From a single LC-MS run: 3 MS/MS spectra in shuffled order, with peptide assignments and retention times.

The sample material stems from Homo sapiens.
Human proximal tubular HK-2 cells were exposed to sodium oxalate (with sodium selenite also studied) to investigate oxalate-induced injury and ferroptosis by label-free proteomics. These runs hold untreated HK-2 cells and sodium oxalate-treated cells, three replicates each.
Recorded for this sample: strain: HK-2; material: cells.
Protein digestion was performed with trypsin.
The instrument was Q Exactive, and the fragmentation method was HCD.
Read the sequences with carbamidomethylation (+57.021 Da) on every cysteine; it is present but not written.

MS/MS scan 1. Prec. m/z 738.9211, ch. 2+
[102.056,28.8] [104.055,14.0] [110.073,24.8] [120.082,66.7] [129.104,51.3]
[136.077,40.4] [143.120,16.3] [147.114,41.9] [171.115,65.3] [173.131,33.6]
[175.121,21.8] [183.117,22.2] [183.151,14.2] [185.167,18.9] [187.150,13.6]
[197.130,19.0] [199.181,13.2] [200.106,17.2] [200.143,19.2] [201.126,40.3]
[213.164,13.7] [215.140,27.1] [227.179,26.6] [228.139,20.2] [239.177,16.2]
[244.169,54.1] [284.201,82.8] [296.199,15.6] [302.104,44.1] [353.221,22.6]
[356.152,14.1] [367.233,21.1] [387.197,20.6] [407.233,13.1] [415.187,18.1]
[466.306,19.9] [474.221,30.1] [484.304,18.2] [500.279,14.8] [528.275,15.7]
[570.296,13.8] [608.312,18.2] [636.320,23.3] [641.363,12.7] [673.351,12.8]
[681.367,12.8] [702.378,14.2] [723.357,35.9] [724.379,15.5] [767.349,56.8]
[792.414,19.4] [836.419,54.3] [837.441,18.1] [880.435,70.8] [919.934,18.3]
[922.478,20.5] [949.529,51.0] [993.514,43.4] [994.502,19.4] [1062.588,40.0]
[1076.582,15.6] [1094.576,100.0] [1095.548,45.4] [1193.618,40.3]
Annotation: 104.055 imm M, 129.104 y1-H2O, 136.077 imm Y, 143.120 a2, 147.114 y1, 171.115 b2, 244.169 y2, 284.201 b3, 407.233 y3, 466.306 b5-H2O, 767.349 y6, 880.435 y7, 993.514 y8, 1094.576 y9
Peptide call: IGIVTILMNDYPK - almost certain, 99%
Retention time: 125.6 min

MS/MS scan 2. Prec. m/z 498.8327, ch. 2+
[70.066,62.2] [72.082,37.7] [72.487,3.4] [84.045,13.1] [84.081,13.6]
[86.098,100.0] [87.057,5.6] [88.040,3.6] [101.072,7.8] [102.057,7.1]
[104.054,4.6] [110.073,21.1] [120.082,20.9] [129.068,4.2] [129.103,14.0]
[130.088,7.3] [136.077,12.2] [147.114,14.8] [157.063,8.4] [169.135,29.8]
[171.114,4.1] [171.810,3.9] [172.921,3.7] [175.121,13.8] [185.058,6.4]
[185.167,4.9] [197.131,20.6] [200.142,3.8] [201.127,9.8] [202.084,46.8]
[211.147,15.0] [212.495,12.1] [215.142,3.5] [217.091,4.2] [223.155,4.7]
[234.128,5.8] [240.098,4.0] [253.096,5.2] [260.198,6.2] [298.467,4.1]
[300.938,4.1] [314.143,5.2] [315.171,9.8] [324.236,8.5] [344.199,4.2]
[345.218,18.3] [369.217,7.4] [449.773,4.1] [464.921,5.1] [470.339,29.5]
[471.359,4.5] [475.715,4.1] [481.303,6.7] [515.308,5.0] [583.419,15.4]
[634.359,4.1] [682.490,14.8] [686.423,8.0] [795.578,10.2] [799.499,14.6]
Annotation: 70.066 imm P, 72.082 imm V, 84.081 imm K-NH3, 86.098 imm L/I, 87.057 imm N, 129.103 y1-H2O, 130.088 y1-NH3, 147.114 y1, 185.058 b2-NH3, 202.084 b2, 211.147 IP internal, 260.198 y2, 315.171 b3, 470.339 y4, 583.419 y5, 682.490 y6, 795.578 y7
Peptide call: SNIVIPLIK - almost certain, 99%
Retention time: 79.9 min

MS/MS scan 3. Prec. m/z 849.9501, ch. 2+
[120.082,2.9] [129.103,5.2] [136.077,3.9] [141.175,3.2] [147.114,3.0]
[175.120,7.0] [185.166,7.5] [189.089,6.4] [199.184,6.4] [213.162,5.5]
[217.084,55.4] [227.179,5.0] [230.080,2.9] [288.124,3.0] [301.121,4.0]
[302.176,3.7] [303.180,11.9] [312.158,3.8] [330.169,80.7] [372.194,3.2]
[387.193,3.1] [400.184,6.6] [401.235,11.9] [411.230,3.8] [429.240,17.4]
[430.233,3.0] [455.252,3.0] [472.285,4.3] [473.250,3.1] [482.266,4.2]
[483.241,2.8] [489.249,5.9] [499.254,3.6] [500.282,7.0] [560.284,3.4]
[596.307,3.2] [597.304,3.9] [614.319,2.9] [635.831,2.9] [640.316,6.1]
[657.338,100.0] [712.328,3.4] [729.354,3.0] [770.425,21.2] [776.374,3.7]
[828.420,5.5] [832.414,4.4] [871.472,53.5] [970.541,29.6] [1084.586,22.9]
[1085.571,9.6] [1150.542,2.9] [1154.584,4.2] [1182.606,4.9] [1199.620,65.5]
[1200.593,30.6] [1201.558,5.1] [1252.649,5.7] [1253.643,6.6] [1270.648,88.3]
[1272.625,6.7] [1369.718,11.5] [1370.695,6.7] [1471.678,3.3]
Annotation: 175.120 y1, 185.166 LV-CO internal, 189.089 a2, 213.162 LV internal, 217.084 b2, 230.080 NN[Deamidated] internal, 302.176 a3, 303.180 y2, 312.158 b3-H2O, 330.169 b3, 400.184 VANN[Deamidated] internal, 411.230 b4-H2O, 429.240 b4, 472.285 a5, 482.266 b5-H2O, 489.249 y4, 500.282 b5, 560.284 y5, 596.307 b6-H2O, 614.319 b6, 635.831 y12++, 640.316 y6-NH3, 657.338 y6, 712.328 b7-NH3, 729.354 b7, 770.425 y7, 828.420 b8, 871.472 y8, 970.541 y9, 1085.571 y10, 1199.620 y11, 1252.649 y12-H2O, 1253.643 y12-H2O M+1, 1270.648 y12, 1369.718 y13
Peptide call: SELVANN[Deamidated]VTLPAGEQR - highly likely, 90%; else SELVAN[Deamidated]NVTLPAGEQR - less likely, 5%
Retention time: 38.7 min